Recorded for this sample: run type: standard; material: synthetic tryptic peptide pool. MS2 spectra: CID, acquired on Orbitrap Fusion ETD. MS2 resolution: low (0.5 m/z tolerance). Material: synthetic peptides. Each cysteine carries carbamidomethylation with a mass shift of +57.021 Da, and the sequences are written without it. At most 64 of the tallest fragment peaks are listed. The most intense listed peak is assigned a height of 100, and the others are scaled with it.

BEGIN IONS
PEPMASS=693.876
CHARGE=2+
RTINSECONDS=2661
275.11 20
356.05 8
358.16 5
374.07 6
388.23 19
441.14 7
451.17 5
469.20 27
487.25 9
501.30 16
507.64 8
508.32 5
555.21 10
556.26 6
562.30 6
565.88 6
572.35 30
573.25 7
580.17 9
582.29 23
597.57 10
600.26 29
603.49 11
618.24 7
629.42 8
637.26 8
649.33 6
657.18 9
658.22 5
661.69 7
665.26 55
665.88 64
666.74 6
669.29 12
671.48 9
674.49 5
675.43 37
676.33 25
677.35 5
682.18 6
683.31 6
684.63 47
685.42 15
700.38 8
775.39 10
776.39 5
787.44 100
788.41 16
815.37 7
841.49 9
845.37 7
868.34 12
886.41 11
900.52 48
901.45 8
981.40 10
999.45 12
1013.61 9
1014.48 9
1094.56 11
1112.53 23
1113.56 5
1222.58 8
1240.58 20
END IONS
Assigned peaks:
787.44	y8
900.52	y9
684.63	p-H2O^2
572.35	y6
600.26	b5
469.20	b4-H2O
1112.53	b10
582.29	b5-H2O
1240.58	b12
275.11	y3
388.23	y4
788.41	y8+i
501.30	y5
669.29	b6-H2O
868.34	b8-H2O
999.45	b9
1094.56	b10-H2O
886.41	b8
981.40	b9-H2O
487.25	b4
1013.61	y10
700.38	y7
356.05	b3-H2O
901.45	y9+i
629.42	y12^2
1222.58	b12-H2O
573.25	y6+i
815.37	b7
374.07	b3
1113.56	b10+i
Candidates, best first:
1) EDELLSQALLGAK | almost certain
Modifications: none | Chemical formula: C60H103N15O22 | Share of listed intensity explained: 58% | Cleavages seen: 10 of 12 | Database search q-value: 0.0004 | Precursor neutral mass: 1385.737 Da